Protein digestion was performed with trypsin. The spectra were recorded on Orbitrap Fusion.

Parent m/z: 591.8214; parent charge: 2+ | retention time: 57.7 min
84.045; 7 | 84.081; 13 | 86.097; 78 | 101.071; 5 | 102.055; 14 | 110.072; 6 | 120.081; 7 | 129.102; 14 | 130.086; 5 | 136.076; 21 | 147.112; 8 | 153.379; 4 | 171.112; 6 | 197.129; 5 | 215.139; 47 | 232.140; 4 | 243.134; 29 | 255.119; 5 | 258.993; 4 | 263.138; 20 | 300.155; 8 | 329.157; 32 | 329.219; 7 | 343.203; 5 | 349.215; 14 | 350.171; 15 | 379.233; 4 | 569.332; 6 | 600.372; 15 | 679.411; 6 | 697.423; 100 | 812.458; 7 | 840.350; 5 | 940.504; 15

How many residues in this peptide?
It contains 12 residues.

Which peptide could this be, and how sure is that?
LEGADPPALTAK
Confidence: secure
Also possible: nothing close

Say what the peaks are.
- y7, 697.423
- immonium L/I, 86.097
- a2, 215.139
- b2, 243.134
- y10, 940.504
- y6, 600.372
- y1-H2O, 129.102
- y7++, 349.215
- immonium E, 102.055
- immonium K-NH3, 84.081
- b3, 300.155
- y1, 147.112
- immonium E-H2O, 84.045
- y8, 812.458
- y7-H2O, 679.411
- y1-NH3, 130.086
- internal-PPAL, 379.233

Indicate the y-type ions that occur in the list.
y1, y6, y7, y8 and y10.

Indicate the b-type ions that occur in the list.
b2 and b3.